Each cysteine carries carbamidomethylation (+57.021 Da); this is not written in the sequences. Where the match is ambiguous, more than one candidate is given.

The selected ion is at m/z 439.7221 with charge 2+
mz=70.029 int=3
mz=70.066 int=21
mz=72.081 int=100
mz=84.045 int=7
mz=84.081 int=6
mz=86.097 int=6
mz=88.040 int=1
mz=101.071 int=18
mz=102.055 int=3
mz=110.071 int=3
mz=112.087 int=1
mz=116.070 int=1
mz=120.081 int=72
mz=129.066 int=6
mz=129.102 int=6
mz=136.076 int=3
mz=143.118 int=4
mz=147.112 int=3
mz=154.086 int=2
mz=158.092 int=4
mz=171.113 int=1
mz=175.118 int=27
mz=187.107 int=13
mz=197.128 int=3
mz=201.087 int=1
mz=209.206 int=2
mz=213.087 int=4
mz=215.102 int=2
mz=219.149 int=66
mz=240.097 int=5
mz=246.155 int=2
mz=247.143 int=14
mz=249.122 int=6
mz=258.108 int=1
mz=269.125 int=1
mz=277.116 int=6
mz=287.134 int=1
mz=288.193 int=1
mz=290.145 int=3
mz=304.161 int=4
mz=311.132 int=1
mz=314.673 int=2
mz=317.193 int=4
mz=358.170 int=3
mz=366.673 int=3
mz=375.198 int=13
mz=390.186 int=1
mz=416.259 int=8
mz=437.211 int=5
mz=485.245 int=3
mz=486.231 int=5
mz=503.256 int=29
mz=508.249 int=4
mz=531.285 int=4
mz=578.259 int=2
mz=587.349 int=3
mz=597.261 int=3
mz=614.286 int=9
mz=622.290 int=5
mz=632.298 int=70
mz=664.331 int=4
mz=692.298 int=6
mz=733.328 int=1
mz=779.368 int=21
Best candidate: VFEQAER
Assignment confidence: high
Modified residues: none; Formula: C38H59N11O13; Calculated mass: 877.4294 Da; Matched intensity: 76%; Organism: Amycolatopsis mediterranei; Residues the ladder does not order: none
Fragment assignments: imm V 72.081 | imm E-H2O 84.045 | imm Q 101.071 | imm E 102.055 | imm R-NH3 112.087 | imm F 120.081 | y1-NH3 158.092 | y1 175.118 | AE internal 201.087 | a2 219.149 | EQ-H2O internal 240.097 | b2 247.143 | FE-CO internal 249.122 | EQ internal 258.108 | FE internal 277.116 | y2-NH3 287.134 | y2 304.161 | y3 375.198 | y6++ 390.186 | y4-H2O 485.245 | b4-H2O 486.231 | y4 503.256 | y5-H2O 614.286 | y5 632.298 | y6 779.368

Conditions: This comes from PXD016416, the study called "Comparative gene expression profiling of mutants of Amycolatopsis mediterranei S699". Organism(s): Amycolatopsis mediterranei S699. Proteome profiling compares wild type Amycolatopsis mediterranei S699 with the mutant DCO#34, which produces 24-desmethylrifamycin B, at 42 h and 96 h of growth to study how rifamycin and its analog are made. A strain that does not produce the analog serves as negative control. Cells lysed in SDS/DTT buffer with heat-freeze cycles and bead beating, acetone/TCA precipitation, trypsin digestion (in-solution or in-gel), nanoLC C18 reversed-phase with data-dependent MS/MS on an Orbitrap. Experimental condition: material: cells. Digest: trypsin. Instrument = Q Exactive.